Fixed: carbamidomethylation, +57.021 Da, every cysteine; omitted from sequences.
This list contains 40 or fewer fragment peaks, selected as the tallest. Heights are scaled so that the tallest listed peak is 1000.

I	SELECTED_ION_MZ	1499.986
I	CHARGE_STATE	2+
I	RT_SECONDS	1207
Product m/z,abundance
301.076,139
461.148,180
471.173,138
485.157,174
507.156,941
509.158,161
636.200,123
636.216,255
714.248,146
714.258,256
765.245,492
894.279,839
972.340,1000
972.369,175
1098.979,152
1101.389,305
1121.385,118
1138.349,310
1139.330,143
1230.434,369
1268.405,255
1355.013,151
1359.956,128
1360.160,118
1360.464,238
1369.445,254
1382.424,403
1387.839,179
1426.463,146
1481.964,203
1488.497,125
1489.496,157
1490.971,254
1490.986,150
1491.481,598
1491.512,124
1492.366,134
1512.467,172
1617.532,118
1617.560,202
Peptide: NEPEDEEEEEEEEDEDEEEEDEDE (prob. 0.90)
Mods: none | Chemical formula: C114H159N25O70 | Share of listed intensity explained: 61% | Bonds covered: 11 of 23 | Organism: Homo sapiens | Peptide ends: one end was not made by the enzyme | Residues whose order the peaks leave open: N1-E6, D14-E15, D16-E17, D21-E24
Assigned peaks: 972.340: b8, 507.156: y4, 894.279: y7, 1491.481: precursor-17^2, 765.245: y6, 1382.424: y11, 1230.434: b10, 1138.349: y9, 1101.389: b9, 714.258: b6, 1617.560: b13, 1489.496: b12 13C, 1490.986: precursor-18^2, 471.173: int(EPED), 1488.497: b12, 636.200: y5

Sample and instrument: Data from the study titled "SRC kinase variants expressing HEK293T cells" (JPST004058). Organism(s): Homo sapiens. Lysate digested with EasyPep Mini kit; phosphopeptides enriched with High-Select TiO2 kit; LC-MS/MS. Sample conditions: strain: HEK293T; material: cell lysate; extract: TiO2 phosphopeptide enrichment. Protein digestion was performed with trypsin.